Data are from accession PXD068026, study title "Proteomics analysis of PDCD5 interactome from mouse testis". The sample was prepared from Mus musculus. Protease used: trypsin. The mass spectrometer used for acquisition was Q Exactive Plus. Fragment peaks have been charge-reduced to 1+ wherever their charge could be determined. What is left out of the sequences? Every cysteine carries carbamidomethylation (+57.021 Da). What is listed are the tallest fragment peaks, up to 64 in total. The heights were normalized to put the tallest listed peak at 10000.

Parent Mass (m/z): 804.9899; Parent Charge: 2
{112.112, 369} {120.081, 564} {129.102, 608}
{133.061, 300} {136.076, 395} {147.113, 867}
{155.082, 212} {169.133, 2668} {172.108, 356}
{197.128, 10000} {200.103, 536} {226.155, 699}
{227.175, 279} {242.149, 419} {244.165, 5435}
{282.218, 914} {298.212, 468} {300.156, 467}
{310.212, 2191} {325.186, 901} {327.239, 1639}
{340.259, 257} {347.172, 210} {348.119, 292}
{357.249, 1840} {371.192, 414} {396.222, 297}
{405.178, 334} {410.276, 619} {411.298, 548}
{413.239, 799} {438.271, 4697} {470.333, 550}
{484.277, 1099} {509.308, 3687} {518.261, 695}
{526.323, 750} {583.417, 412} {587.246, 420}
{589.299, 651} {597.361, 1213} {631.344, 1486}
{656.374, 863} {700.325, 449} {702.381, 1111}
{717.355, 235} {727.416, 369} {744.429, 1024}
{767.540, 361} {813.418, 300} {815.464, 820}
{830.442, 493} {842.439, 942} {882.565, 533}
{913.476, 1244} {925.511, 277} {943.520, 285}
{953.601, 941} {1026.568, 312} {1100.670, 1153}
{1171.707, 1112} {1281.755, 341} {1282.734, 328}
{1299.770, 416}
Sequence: [Delta:H(2)C(2)]-LGIQAFADALLIIPK (prob. 90%)
PTMs: an acetaldehyde adduct on the N-terminus
Theoretical neutral mass: 1607.9651 Da
Precursor mass error: +0.1 ppm
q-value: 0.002
Protein match: T-complex protein 1 subunit zeta-2 (Cct6b, Q61390)
Position in protein: 435-449
Precursor neutral mass: 1607.965 Da
Interpreted peaks: [(112.112, "a1"), (120.081, "imm. F"), (129.102, "y1-18"), (147.113, "y1"), (169.133, "a2"), (172.108, "int QA-28"), (197.128, "b2"), (200.103, "int QA"), (226.155, "y2-18"), (227.175, "int LL"), (242.149, "int IQ"), (244.165, "y2"), (282.218, "a3"), (298.212, "int ALL"), (300.156, "int DAL"), (310.212, "b3"), (340.259, "int LLI"), (347.172, "int QAF"), (357.249, "y3"), (371.192, "int ADAL"), (405.178, "int AFAD"), (410.276, "a4"), (411.298, "int ALLI"), (413.239, "int DALL"), (438.271, "b4"), (470.333, "y4"), (509.308, "b5"), (583.417, "y5"), (656.374, "b6"), (727.416, "b7"), (767.540, "y7"), (842.439, "b8"), (882.565, "y8"), (913.476, "b9"), (953.601, "y9"), (1026.568, "b10"), (1100.670, "y10"), (1171.707, "y11"), (1281.755, "y12-18"), (1282.734, "y12-17"), (1299.770, "y12")]